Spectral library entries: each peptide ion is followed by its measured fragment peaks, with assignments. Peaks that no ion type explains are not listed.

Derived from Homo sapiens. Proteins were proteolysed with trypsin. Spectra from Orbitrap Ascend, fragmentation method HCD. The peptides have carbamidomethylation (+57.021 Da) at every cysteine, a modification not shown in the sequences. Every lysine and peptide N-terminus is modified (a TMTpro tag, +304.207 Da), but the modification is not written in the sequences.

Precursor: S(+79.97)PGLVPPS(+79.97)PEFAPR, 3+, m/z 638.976
175.1187 4 y1
255.1450 6 y2-NH3
265.0584 4 internal-PS(+79.97)
272.1715 8 y2
343.2086 8 y3
358.6895 5 y6++
362.1109 23 internal-PPS(+79.97)
393.2001 9 y7-H3PO4++
472.2130 7 b1
490.2522 15 y9-H3PO4++
490.2772 13 y4
490.7150 11 y8++
528.3099 13 b3-H3PO4
539.2415 100 y9++
619.3199 5 y5
626.2871 33 b3
641.3943 35 b4-H3PO4
711.3763 13 a4
716.3720 53 y6
739.3711 41 b4
740.4623 38 b5-H3PO4
785.3932 17 y7-H3PO4
810.4445 9 a5
838.4391 27 b5
882.4457 33 y8-H3PO4
883.3696 5 y7
979.4985 27 y9-H3PO4
980.4218 5 y8
1077.4753 19 y9
Confidence: 99%

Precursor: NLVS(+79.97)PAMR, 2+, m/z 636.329
158.0924 2 y1-NH3
175.1187 9 y1
306.1591 1 y2
419.2572 3 b1
457.2217 1 y4-NH3
474.2487 23 y4
504.3475 1 a2
532.3411 4 b2
587.3396 100 prec-H3PO4++
631.4101 3 b3
642.3383 1 y6-H3PO4
700.4313 15 b4-H3PO4
755.4208 1 y7-H3PO4
868.5220 2 b6-H3PO4
999.5572 2 b7-H3PO4
Confidence: 99%

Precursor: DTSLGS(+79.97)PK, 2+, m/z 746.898
305.2134 3 whole tag
420.2406 9 b1
451.3193 5 y1
521.2892 3 b2
548.3723 41 y2
608.3207 5 b3
617.3943 3 y3-H3PO4
674.4152 7 y4-H3PO4
693.4091 2 a4
697.9098 100 prec-H3PO4++
721.4046 6 b4
737.8922 5 prec-H2O++
778.4260 5 b5
847.4465 35 b6-H3PO4
874.5288 2 y6-H3PO4
944.5005 3 b7-H3PO4
975.5780 4 y7-H3PO4
Confidence: 99%